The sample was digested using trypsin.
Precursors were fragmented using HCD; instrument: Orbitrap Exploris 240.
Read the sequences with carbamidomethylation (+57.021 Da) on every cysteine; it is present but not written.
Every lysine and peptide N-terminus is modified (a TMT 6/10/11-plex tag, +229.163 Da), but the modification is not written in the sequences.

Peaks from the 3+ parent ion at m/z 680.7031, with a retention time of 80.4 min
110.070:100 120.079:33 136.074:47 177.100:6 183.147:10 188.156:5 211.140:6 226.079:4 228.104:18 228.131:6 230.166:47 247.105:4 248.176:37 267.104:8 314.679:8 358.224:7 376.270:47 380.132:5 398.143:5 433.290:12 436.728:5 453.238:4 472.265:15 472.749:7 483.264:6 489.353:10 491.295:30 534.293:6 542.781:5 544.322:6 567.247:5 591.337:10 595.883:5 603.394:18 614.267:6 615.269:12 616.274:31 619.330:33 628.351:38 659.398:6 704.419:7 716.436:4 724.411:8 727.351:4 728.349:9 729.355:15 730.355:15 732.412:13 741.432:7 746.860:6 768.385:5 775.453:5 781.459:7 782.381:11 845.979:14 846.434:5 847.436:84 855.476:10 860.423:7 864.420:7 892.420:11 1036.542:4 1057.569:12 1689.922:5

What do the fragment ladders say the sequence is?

The precursor ion at m/z 680.7031 carries charge 3+, so its neutral mass is 2039.087 Da.

y ladder from the C-terminus, baseline water + proton = 19.018:
y1 376.270: +357.252 = K(+229.16)
y2 491.295: +115.025 = D
y3 628.351: +137.056 = H
y4 741.432: +113.081 = L/I
y5 855.476: +114.044 = N
Intact peptide (MH+) less the final y ion: 1184.62 = a stretch of undetermined residues

b series, reading in from the N-terminus, initial value a proton (1.007):
b1 358.224: +357.217 = Q with the terminal +229.16
b2 472.265: +114.041 = N
b3 619.330: +147.065 = F
b4 732.412: +113.082 = L/I
b5 847.436: +115.024 = D
b7 1057.569: +210.133 = a gap that fits L/I + P (order open)

Joining the ladders at b 1057.569 and y 855.476: 128.06 = Q

Reading, N- to C-terminus: QNFLD[210.133]QNLHDK (unresolved stretches are given as masses). L stands for leucine or isoleucine, which have the same mass.

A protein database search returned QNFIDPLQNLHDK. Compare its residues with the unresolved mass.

210.133 = PL (calculated 210.137)
The whole peptide comes to 2039.121 Da, against 2039.087 measured.

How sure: secure, 99%
Matched peaks:
110.07 imm(H)
120.08 imm(F)
183.15 internal PL-CO
211.14 internal PL
228.13 internal NL
230.17 cleaved tag
314.68 y3^2
358.22 b1
376.27 y1
453.24 internal PLQN
472.27 b2
483.26 y6-H2O^2
491.30 y2
591.34 a3
619.33 b3
628.35 y3
704.42 a4
724.41 y4-NH3
732.41 b4
741.43 y4
847.44 b5
855.48 y5
1057.57 b7